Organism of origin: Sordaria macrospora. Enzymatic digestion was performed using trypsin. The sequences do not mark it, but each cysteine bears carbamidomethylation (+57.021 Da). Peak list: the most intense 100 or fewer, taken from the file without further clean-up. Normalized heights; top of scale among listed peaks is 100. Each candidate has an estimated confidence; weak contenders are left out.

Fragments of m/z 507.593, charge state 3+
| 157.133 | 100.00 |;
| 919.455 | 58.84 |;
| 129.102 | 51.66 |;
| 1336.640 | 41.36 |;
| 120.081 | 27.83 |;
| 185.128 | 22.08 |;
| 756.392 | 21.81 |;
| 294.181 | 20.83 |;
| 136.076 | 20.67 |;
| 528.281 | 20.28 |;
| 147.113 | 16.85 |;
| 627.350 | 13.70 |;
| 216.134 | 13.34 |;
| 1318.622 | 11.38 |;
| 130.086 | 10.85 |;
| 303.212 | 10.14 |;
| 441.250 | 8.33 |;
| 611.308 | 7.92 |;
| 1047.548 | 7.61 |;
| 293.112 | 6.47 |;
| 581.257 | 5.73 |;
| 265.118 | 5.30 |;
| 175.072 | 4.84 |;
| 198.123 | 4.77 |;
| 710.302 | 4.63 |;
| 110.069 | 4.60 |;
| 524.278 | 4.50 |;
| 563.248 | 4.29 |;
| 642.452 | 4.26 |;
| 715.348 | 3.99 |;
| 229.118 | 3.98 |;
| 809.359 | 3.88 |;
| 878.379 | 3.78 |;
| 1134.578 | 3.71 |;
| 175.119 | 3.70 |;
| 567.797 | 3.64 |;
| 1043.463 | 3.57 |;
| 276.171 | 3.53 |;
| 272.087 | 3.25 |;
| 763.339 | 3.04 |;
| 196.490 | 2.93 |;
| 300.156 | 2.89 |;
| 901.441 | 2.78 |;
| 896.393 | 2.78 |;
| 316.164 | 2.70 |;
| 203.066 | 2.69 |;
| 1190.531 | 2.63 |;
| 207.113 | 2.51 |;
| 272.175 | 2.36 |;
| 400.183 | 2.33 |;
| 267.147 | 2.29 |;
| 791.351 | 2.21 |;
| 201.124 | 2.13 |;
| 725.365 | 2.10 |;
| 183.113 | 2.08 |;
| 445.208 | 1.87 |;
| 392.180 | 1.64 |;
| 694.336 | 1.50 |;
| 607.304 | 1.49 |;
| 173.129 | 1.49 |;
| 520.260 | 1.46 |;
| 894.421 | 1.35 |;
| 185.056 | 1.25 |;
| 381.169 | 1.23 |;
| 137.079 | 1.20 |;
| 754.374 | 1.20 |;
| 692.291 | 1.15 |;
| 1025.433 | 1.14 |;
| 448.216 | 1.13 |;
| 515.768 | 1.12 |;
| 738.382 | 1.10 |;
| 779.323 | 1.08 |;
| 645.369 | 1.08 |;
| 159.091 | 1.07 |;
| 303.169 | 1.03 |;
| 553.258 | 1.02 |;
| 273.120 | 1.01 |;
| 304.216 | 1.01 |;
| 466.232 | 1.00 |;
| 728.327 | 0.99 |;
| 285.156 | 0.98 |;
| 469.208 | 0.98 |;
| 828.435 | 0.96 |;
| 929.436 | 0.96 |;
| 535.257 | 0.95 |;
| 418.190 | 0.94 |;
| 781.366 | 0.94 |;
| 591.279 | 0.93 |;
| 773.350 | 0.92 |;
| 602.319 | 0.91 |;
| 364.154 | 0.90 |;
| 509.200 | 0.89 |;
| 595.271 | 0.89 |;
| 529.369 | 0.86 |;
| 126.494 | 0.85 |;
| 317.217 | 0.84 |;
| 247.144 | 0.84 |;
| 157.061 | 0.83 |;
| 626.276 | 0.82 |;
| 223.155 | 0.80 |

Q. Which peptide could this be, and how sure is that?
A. ALDSSKYEVSFFK (very high)

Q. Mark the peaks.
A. Imm-F (120.081), y1-H2O (129.102), y1-NH3 (130.086), Imm-Y (136.076), Imm-Y iso1 (137.079), y1 (147.113), int(SS-H2O) (157.061), a2 (157.133), int(SS) (175.072), int(DS-H2O) (185.056), b2 (185.128), int(SK-H2O) (198.123), int(LD-CO) (201.124), int(DS) (203.066), int(SK) (216.134), int(LD) (229.118), int(YE-CO) (265.118), y2-H2O (276.171), int(SSK-H2O) (285.156), int(YE) (293.112), y2 (294.181), b3 (300.156), int(SSK) (303.169), int(YEV) (392.180), int(DSSK) (418.190), y3 (441.250), int(SSKY) (466.232), y8-NH3++ (515.768), y8++ (524.278), y4 (528.281), y9++ (567.797), b6 (602.319), y10++ (611.308), y5 (627.350), y12++ (725.365), y6-H2O (738.382), y6 (756.392), b8 (894.421), y7-H2O (901.441), y7 (919.455), y8 (1047.548), y9 (1134.578), y11-H2O (1318.622), y11 (1336.640)

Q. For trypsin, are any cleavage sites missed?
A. Yes: after K6 (1 in all).

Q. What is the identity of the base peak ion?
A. Ion: a2. m/z: 157.133. Corresponds to the first 2 residues (AL), charge 1+, minus CO.